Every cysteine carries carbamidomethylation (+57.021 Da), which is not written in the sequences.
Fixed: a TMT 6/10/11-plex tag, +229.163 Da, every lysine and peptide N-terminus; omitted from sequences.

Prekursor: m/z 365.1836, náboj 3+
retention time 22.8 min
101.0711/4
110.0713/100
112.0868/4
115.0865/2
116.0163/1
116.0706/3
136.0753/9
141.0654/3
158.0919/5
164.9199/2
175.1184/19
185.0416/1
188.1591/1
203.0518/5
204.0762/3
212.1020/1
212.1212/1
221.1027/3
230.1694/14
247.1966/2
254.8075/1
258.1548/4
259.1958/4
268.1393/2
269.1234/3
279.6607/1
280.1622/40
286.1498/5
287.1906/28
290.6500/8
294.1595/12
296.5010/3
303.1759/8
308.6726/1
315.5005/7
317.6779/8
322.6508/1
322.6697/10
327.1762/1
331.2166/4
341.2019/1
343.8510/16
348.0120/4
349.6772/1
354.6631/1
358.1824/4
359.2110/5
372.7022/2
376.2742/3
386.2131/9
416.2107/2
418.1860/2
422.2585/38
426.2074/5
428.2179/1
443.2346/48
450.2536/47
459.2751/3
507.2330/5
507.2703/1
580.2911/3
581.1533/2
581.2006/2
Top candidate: GYHGM[Oxidation]QR [99%]
Mods: oxidation on M5 | Molecular formula: C43[13C]4H73N14[15N]O13S | Monoisotopic mass: 1092.5338 Da | Backbone bonds with an ion: 6 of 6 | Protein match: Pseudouridylate synthase 1 homolog (Pus1, Q9WU56) | Location: 92-98 | Protein's organism: Mus musculus | Precursor neutral mass: 1092.529 Da
Explained peaks: 101.07 = immonium Q; 110.07 = immonium H; 112.09 = immonium R-NH3; 136.08 = immonium Y; 158.09 = y1-NH3; 175.12 = y1; 230.17 = cleaved tag; 259.20 = a1; 286.15 = y2-NH3; 287.19 = b1; 290.65 = y5-CH4SO^2+; 294.16 = b3^2+; 303.18 = y2; 322.65 = y5^2+; 322.67 = b4^2+; 343.85 = prec-CH4SO^3+; 386.21 = y3-CH4SO; 422.26 = a2; 443.23 = y4-CH4SO; 450.25 = b2; 507.23 = y4; 580.29 = y5-CH4SO

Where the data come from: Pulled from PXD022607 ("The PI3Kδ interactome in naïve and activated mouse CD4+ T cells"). organism=Mus musculus. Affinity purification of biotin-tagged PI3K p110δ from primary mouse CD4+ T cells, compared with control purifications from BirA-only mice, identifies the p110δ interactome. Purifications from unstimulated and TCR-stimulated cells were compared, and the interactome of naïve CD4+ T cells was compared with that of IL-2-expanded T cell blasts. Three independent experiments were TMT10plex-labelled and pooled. Recorded for this sample: material: CD4+ T cell blasts; extract: streptavidin affinity purification; mixed: p110δ-AviTag vs control pull-down, unstimulated vs TCR-stimulated. Cleaved with trypsin. The measurements used Q Exactive Plus as the mass spectrometer and HCD for fragmentation.